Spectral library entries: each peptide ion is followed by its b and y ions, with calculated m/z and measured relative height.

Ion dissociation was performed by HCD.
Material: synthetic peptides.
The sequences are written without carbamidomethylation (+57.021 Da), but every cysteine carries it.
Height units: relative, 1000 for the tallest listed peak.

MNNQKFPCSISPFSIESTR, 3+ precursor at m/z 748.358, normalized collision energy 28
175.119=40 = y1 / 246.091=90 = b2 / 360.134=40 = b3 / 363.199=50 = y3 / 468.743=440 = y8²⁺ /
488.192=50 = b4 / 492.241=90 = y4 / 510.723=30 = b8²⁺ / 512.259=240 = y9²⁺ / 554.239=90 = b9²⁺ /
605.325=70 = y5 / 610.781=40 = b10²⁺ / 616.287=40 = b5 / 654.297=100 = b11²⁺ / 692.357=270 = y6 /
740.859=100 = y13²⁺ / 763.356=190 = b6 / 814.393=40 = y14²⁺ / 839.426=170 = y7 / 878.440=50 = y15²⁺ /
936.479=1000 = y8 / 942.470=20 = y16²⁺ / 999.491=80 = y17²⁺ / 1020.439=30 = b8 / 1023.511=620 = y9 /
1056.513=50 = y18²⁺ / 1107.471=70 = b9 / 1136.595=60 = y10 / 1220.555=70 = b10 / 1223.627=60 = y11 /
1307.587=70 = b11 / 1383.657=10 = y12 / 1480.710=30 = y13

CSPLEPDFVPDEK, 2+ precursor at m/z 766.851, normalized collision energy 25
147.113=60 = y1 / 248.070=220 = b2 / 276.155=90 = y2 / 345.123=20 = b3 / 458.207=130 = b4 /
488.235=450 = y4 / 587.249=370 = b5 / 643.319=990 = y11²⁺ / 686.835=30 = y12²⁺ / 734.372=60 = y6 /
946.452=1000 = y8 / 1045.466=140 = b9 / 1075.494=190 = y9 / 1188.578=80 = y10 / 1285.631=330 = y11

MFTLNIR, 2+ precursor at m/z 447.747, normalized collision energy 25
175.119=30 = y1 / 279.116=190 = b2 / 288.203=20 = y2 / 308.692=10 = y5²⁺ / 380.164=40 = b3 /
382.227=30 = y6²⁺ / 402.246=100 = y3 / 515.330=170 = y4 / 616.378=1000 = y5 / 763.446=380 = y6

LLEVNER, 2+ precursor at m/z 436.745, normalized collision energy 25
175.119=20 = y1 / 227.175=270 = b2 / 304.162=10 = y2 / 356.218=50 = b3 / 380.203=40 = y6²⁺ /
418.204=80 = y3 / 517.273=210 = y4 / 646.315=1000 = y5 / 759.400=180 = y6

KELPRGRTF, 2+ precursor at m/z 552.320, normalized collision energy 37
166.086=62 = y1 / 258.145=125 = b2 / 367.209=188 = y6²⁺ / 371.229=188 = b3 / 419.256=188 = b7²⁺ /
423.751=1000 = y7²⁺ / 480.257=125 = y4 / 488.272=62 = y8²⁺ / 733.410=62 = y6

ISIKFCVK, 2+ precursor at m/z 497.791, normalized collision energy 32
147.113=180 = y1 / 201.123=320 = b2 / 246.181=70 = y2 / 341.191=190 = y5²⁺ / 375.204=20 = b6²⁺ /
397.733=230 = y6²⁺ / 406.212=200 = y3 / 441.249=1000 = y7²⁺ / 553.280=740 = y4 / 589.371=30 = b5 /
681.375=840 = y5 / 749.401=50 = b6 / 794.459=420 = y6 / 848.470=30 = b7 / 881.491=630 = y7

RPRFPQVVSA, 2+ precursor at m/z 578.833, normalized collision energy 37
177.087=833 = y2 / 254.161=156 = b2 / 276.155=83 = y3 / 327.695=354 = b5²⁺ / 391.725=948 = b6²⁺ /
410.262=104 = b3 / 441.259=1000 = b7²⁺ / 490.793=740 = b8²⁺ / 534.309=312 = b9²⁺ / 557.331=83 = b4 /
600.335=115 = y6 / 654.383=94 = b5 / 747.404=62 = y7 / 782.442=188 = b6 / 881.510=188 = b7 /
903.505=104 = y8 / 980.579=62 = b8 / 1000.557=677 = y9

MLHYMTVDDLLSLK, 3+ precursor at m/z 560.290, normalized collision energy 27
147.113=90 = y1 / 245.132=40 = b2 / 260.197=70 = y2 / 287.202=10 = y5²⁺ / 347.229=210 = y3 /
382.191=100 = b3 / 389.175=70 = b6²⁺ / 402.229=10 = y7²⁺ / 438.709=20 = b7²⁺ / 451.763=30 = y8²⁺ /
460.313=300 = y4 / 496.222=40 = b8²⁺ / 545.254=120 = b4 / 553.736=50 = b9²⁺ / 573.397=200 = y5 /
676.295=150 = b5 / 688.424=290 = y6 / 717.869=30 = y12²⁺ / 774.411=40 = y13²⁺ / 777.342=390 = b6 /
803.451=1000 = y7 / 876.411=40 = b7 / 902.519=140 = y8 / 991.438=20 = b8 / 1003.567=60 = y9 /
1106.464=100 = b9 / 1219.549=20 = b10